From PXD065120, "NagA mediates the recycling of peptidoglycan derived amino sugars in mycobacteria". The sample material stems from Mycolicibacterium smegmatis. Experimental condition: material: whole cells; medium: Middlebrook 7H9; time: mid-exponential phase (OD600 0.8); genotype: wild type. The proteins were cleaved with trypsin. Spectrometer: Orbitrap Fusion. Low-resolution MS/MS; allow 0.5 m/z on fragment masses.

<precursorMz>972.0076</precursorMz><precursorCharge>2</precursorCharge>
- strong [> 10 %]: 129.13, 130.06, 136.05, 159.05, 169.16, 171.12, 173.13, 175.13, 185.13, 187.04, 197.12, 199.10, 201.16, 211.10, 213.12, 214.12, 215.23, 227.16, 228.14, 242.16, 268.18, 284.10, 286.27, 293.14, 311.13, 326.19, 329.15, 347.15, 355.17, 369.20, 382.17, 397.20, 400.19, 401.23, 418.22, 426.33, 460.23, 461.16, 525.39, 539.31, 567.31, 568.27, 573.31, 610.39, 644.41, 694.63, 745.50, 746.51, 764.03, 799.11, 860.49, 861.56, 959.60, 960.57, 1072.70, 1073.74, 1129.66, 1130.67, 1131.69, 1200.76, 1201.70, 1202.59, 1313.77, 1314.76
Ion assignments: 171.12 b2-H2O; 175.13 y1; 242.16 b3-H2O; 329.15 b4-H2O; 347.15 y3 or b4; 400.19 b5-H2O; 418.22 b5; 460.23 y4; 573.31 y5; 644.41 y6; 745.50 y7; 746.51 y7 13C; 799.11 y16(2+); 860.49 y8; 861.56 y8 13C; 959.60 y9; 960.57 y9 13C; 1072.70 y10; 1073.74 y10 13C; 1129.66 y11; 1130.67 y11 13C; 1200.76 y12; 1313.77 y13
Possible identities:
* TSASAPDIAGLVDTAILGDR [high]
Modified residues: none
Formula: C82H139N23O31
Explained intensity: 48%
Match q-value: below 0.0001
Precursor neutral mass: 1942.001 Da